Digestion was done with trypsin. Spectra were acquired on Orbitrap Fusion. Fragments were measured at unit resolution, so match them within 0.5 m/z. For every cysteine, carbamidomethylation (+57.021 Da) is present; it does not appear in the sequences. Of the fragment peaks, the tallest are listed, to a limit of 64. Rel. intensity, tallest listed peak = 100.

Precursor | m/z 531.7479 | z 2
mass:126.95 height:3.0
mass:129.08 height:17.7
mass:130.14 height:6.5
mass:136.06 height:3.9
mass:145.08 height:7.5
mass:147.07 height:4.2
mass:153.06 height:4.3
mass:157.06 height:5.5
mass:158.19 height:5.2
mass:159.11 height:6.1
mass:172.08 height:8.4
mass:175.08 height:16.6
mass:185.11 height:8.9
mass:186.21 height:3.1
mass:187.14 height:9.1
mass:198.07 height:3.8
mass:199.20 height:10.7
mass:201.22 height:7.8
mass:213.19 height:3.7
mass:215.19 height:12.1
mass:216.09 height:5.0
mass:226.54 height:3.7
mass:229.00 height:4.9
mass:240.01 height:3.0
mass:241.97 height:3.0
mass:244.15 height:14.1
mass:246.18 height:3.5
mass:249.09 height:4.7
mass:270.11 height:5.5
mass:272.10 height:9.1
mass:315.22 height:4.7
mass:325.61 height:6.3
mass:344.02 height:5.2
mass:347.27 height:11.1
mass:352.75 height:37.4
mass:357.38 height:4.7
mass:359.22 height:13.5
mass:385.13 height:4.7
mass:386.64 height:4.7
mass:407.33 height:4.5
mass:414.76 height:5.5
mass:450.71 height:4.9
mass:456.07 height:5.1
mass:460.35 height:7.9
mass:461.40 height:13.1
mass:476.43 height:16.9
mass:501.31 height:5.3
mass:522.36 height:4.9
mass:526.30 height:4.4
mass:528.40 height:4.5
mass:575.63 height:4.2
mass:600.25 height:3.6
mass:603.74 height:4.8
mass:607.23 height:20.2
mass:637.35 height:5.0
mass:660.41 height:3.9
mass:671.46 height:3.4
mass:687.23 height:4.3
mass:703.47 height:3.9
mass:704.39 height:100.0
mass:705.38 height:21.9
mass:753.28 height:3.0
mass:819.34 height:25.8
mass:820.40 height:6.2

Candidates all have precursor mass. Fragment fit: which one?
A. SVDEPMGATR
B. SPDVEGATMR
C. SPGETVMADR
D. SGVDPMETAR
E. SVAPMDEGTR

Answer: D
For the b and y ions, the match counts are 4 for A, 4 for B, 3 for C, 12 for D and 2 for E.

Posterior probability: 99%
Annotation:
145.08	b2
175.08	y1
244.15	b3
246.18	y2
347.27	y3
352.75	y6^2
359.22	b4
476.43	y4
607.23	y5
704.39	y6
705.38	y6 iso1
819.34	y7
820.40	y7 iso1